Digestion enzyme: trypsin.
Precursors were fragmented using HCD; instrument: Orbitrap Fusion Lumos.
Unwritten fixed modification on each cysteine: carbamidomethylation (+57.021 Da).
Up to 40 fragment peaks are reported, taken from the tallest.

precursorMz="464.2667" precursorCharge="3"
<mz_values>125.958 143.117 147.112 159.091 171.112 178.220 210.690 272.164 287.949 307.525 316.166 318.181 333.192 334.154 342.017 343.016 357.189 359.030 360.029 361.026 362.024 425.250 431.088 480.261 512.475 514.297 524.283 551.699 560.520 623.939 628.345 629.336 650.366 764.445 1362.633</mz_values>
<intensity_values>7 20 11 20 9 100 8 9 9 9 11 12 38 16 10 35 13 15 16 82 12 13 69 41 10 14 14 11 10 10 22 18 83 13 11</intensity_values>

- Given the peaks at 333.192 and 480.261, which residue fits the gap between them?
  A residue mass of 147.068, that of phenylalanine (F), matches the observed gap of 147.069.

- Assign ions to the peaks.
  650.366: y5
480.261: y3
333.192: y2
628.345: b5
159.091: imm. W
514.297: int. K[GG]TGL
357.189: b2
318.181: int. GIF
316.166: y2-NH3
147.112: y1

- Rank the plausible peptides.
  NK[GG]TGLLGIFWK
Assignment confidence: near certain, 99%

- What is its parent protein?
  Protein kish-A (TMEM167A, Q8TBQ9), residues 35 to 45.

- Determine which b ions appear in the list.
  b2 and b5.

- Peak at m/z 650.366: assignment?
  The ion observed at m/z 650.366 is y5. It represents the last 5 residues (GIFWK), charge 1+.

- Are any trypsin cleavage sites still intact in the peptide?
  Zero.